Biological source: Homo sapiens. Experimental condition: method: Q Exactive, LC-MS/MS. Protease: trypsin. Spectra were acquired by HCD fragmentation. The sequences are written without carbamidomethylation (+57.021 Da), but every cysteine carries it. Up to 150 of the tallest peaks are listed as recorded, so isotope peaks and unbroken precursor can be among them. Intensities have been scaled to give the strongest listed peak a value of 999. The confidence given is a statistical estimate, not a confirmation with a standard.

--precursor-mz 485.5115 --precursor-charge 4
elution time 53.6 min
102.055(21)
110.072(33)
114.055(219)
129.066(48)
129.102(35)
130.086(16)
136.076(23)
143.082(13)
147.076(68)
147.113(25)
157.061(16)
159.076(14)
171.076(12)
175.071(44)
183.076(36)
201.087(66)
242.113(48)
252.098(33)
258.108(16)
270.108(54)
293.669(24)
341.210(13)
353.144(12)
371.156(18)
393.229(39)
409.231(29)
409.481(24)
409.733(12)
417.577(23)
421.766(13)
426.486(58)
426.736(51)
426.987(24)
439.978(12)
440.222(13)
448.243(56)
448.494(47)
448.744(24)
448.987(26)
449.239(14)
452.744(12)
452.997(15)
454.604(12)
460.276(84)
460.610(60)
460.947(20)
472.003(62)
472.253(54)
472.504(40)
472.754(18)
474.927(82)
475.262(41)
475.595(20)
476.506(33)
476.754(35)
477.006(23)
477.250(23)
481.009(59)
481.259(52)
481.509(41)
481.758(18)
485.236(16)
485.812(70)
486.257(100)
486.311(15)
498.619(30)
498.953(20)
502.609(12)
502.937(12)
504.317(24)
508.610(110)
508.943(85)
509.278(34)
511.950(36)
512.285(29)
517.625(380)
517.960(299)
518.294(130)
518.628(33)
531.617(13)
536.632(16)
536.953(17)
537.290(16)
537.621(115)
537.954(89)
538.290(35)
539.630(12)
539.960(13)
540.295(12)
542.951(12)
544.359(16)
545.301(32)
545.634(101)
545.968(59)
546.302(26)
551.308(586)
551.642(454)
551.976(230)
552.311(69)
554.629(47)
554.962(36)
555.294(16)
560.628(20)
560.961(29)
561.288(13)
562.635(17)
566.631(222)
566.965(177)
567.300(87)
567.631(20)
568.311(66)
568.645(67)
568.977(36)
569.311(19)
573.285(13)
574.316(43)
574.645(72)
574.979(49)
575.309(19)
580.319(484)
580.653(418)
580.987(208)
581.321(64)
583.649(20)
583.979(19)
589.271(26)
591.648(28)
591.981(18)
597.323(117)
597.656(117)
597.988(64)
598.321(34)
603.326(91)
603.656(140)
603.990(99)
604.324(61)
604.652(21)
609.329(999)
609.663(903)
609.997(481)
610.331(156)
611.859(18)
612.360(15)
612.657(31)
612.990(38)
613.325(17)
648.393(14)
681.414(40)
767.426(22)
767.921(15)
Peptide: [Acetyl]-ASSTGDRSQAVRHGLRAK 99%
Mods: acetylation on the N-terminus; Share of listed intensity explained: 62%; Bonds covered: 11 of 17; Protein's organism: Homo sapiens; Precursor neutral mass: 1938.017 Da; Order not fixed by the main ion series: S8-Q9, A10-R12, G14-A17
Ions assigned: y17^3+ at 609.329, y17^3+ 13C at 609.663, y15^3+ at 551.308, y16^3+ at 580.319, y17^3+ 13C2 at 609.997, y15^3+ 13C at 551.642, y16^3+ 13C at 580.653, y14^3+ at 517.625, y14^3+ 13C at 517.960, y15^3+ 13C2 at 551.976, b1 at 114.055, y16^3+ 13C2 at 580.987, y17^3+ 13C3 at 610.331, y14^3+ 13C2 at 518.294, y12^3+ at 460.276, y15^3+ 13C3 at 552.311, int(SS-CO) at 147.076, b2 at 201.087, y16^3+ 13C3 at 581.321, y12^3+ 13C at 460.610, parent-H2O^4+ at 481.009, b3-H2O at 270.108, parent-NH3^4+ at 481.259, int(SS) at 175.071, parent-NH3^4+ 13C at 481.509, y6 at 681.414, b2-H2O at 183.076, y1-H2O at 129.102, y14^3+ 13C3 at 518.628, imm H at 110.072, y13^3+ at 498.619, y1 at 147.113, y9^2+ at 504.317, y14-NH3^2+ at 767.426, y13^3+ 13C at 498.953, y12^3+ 13C2 at 460.947, parent-NH3^4+ 13C2 at 481.758, y11^2+ at 611.859, b4-H2O at 371.156, int(SS-H2O) at 157.061, y5 at 544.359, y1-NH3 at 130.086, y11^2+ 13C at 612.360, int(TG) at 159.076, y6^2+ at 341.210